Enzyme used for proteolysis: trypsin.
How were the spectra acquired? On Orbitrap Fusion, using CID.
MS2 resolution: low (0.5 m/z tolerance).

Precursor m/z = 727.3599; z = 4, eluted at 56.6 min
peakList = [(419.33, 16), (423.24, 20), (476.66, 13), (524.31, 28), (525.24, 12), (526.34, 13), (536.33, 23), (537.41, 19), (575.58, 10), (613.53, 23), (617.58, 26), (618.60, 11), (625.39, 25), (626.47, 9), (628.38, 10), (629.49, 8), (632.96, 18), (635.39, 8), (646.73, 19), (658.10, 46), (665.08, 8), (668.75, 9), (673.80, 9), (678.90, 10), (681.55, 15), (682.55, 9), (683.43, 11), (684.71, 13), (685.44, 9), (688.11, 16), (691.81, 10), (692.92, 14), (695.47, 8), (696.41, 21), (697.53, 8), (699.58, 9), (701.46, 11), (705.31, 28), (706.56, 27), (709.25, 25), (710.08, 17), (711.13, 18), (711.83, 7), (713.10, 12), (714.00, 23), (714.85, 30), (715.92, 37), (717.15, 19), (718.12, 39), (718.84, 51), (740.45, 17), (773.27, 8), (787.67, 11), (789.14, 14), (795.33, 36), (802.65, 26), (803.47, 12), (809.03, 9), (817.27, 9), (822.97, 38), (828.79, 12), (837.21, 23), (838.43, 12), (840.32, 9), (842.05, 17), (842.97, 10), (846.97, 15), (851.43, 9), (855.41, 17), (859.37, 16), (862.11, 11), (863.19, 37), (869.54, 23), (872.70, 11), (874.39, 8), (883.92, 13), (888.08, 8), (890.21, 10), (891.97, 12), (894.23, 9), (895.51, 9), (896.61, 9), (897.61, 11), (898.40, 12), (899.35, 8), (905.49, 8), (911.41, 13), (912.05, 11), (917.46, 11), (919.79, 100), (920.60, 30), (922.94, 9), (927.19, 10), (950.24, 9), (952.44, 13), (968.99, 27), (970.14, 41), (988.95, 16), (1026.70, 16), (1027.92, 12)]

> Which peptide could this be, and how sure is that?
SEHPIEGEEQQPHLLLVDDDTTFTR - 0.99

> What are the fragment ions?
919.79 = b16++, 970.14 = y8, 863.19 = b15++, 795.33 = b21+++, 524.31 = y4, 968.99 = b17++, 625.39 = y5, 423.24 = y3, 740.45 = y6, 855.41 = y7, 1026.70 = b18++, 681.55 = b12++, 525.24 = y4 M+1, 626.47 = y5 M+1, 950.24 = y16++

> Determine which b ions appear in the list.
b12, b15, b16, b17, b18 and b21.

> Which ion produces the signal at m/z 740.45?
The identity of the m/z 740.45 peak is y6: the last 6 residues (DTTFTR), charge 1+.

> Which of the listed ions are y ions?
y3, y4, y5, y6, y7, y8 and y16.